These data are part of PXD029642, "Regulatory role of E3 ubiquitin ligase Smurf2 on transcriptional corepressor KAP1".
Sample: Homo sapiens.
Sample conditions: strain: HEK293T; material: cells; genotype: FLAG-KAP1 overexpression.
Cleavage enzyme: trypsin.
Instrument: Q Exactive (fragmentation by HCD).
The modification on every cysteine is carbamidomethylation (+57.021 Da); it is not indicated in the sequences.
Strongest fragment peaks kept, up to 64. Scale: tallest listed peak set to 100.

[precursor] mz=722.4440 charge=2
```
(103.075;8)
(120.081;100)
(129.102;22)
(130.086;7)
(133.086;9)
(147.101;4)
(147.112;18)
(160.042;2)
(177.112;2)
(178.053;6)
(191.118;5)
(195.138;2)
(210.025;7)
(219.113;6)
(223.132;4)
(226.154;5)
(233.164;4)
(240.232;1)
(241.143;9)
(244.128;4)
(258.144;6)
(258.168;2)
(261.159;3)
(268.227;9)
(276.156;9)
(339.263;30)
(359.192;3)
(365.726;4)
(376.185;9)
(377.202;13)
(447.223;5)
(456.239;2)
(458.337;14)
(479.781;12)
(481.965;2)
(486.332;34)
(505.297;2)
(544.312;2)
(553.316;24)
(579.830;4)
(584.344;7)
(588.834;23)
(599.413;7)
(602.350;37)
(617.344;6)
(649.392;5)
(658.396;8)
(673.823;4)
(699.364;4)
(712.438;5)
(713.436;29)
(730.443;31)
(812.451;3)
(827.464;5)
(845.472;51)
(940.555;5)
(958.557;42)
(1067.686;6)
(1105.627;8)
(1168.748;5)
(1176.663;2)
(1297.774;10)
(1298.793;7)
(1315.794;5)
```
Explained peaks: y1 147.112, y2 276.156, y3 377.202, y4 505.297, y5 602.350, y6 730.443, y6(2+) 365.726, y7 845.472, y8 958.557, y8(2+) 479.781, y9 1105.627, y9(2+) 553.316, y10 1176.663, y10(2+) 588.834, b1 268.227, b2 339.263, b3 486.332, b4 599.413, b8 1067.686, b10 1297.774, b10(2+) 649.392, y1-H2O 129.102, y1-NH3 130.086, y2-H2O 258.144, y3-H2O 359.192, y5-H2O 584.344, y6-H2O 712.438, y7-H2O 827.464, y9-H2O(2+) 544.312, y10-H2O(2+) 579.830, a1 240.232, a3 458.337, prec-H2O(2+) 713.436, internal AF-CO 191.118, internal AF 219.113, internal KP 226.154, internal FL-CO 233.164, internal DK 244.128, internal FL 261.159, internal FLD 376.185, internal AFLD 447.223, immonium F 120.081
Hits:
- (myr)-GAFLDKPKTEK (high)
Mods: myristoylation on the N-terminus
Molecular formula: C70H118N14O18
Calculated mass: 1442.8749 Da
Error: -1.0 ppm
Share of listed intensity explained: 86%
Protein's organism: Homo sapiens
Observed mass: 1442.873 Da
Stretches of unproven order: none